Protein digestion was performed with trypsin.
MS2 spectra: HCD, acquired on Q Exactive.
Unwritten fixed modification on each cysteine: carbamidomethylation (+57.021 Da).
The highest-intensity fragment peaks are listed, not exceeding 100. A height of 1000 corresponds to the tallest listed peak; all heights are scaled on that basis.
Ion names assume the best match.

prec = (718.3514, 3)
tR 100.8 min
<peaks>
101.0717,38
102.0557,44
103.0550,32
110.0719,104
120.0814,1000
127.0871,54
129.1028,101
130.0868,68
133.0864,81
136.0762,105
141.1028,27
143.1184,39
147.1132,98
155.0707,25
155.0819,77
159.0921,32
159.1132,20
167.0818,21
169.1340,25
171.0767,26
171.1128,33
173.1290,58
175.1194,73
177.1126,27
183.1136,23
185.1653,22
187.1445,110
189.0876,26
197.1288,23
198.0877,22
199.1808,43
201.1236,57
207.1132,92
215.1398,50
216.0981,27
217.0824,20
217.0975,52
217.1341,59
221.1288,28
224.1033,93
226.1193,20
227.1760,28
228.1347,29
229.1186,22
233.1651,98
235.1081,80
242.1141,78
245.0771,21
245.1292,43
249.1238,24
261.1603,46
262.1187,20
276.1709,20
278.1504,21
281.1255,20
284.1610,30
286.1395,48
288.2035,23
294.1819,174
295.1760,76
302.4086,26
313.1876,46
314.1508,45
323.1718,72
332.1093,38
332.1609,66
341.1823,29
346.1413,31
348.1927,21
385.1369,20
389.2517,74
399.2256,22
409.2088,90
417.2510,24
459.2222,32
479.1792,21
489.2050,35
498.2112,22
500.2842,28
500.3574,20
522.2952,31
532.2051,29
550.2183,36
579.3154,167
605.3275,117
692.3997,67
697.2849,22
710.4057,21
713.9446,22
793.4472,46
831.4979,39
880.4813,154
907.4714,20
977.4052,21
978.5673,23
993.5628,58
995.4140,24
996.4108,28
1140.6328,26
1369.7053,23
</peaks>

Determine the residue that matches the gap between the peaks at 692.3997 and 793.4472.
Observed 101.0475, residue mass 101.0477, matched to threonine (T).

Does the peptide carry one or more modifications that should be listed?
No reportable modification.

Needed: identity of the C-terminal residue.
The residue is lysine (K).

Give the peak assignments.
y1 = 147.1132 | y2 = 294.1819 | y3 = 409.2088 | y4 = 522.2952 | y5 = 579.3154 | y6 = 692.3997 | y7 = 793.4472 | y8 = 880.4813 | y9 = 993.5628 | y10 = 1140.6328 | b2 = 235.1081 | b4 = 479.1792 | b5 = 550.2183 | b6 = 697.2849 | y1-H2O = 129.1028 | y1-NH3 = 130.0868 | y2-H2O = 276.1709 | b2-H2O = 217.0975 | b3-H2O = 346.1413 | b5-H2O = 532.2051 | b9-H2O = 995.4140 | a2 = 207.1132 | int(IG-CO) = 143.1184 | int(ST-H2O) = 171.0767 | int(IG) = 171.1128 | int(IS-CO) = 173.1290 | int(IS-H2O) = 183.1136 | int(TI-CO) = 187.1445 | int(ST) = 189.0876 | int(TI-H2O) = 197.1288 | int(NT-H2O) = 198.0877 | int(IS) = 201.1236 | int(TI) = 215.1398 | int(NT) = 216.0981 | int(SE) = 217.0824 | int(TF-CO) = 221.1288 | int(ID) = 229.1186 | int(FI-CO) = 233.1651 | int(ED) = 245.0771 | int(TF) = 249.1238 | int(FI) = 261.1603 | int(FN) = 262.1187 | int(GID) = 286.1395 | int(SED) = 332.1093 | int(FIS) = 348.1927 | int(IGID) = 399.2256 | immonium E = 102.0557 | immonium F = 120.0814 | b9-H2O M+1 = 996.4108

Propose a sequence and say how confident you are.
FSEDAFNTTFISTIGIDFK
Est. probability: 99%

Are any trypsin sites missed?
No site was missed.

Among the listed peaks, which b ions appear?
b2, b4, b5 and b6.